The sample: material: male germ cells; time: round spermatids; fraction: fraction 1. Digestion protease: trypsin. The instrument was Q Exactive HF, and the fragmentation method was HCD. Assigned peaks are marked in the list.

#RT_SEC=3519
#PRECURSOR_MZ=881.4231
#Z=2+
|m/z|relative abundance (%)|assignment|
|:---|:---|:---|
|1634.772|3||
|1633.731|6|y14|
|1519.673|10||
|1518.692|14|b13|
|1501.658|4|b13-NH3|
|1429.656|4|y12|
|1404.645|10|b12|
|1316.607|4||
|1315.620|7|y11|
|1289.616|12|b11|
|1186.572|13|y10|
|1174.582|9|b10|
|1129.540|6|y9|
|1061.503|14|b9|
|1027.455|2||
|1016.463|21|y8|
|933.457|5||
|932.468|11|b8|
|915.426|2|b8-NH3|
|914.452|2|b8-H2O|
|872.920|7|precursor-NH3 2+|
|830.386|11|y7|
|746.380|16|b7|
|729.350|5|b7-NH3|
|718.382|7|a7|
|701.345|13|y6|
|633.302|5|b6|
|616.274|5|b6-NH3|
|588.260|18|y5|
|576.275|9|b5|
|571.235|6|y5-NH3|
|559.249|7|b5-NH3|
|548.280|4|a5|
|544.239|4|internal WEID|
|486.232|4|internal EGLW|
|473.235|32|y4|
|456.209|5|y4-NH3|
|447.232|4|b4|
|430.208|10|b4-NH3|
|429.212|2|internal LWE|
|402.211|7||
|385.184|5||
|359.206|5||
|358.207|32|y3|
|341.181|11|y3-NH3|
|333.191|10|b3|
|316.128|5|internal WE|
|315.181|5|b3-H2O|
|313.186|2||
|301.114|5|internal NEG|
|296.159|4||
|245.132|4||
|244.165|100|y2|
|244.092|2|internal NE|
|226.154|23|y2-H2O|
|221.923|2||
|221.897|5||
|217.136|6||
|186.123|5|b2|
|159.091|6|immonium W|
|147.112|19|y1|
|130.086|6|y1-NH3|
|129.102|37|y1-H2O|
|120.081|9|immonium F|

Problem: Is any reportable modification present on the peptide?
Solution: Yes, the peptide has deamidation on N12.

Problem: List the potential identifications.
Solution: KGFNEGLWEIDN(+0.98)NPK, probability 0.95

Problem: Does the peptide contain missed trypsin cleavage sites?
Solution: Missed cleavages: 1; C-terminal to K1.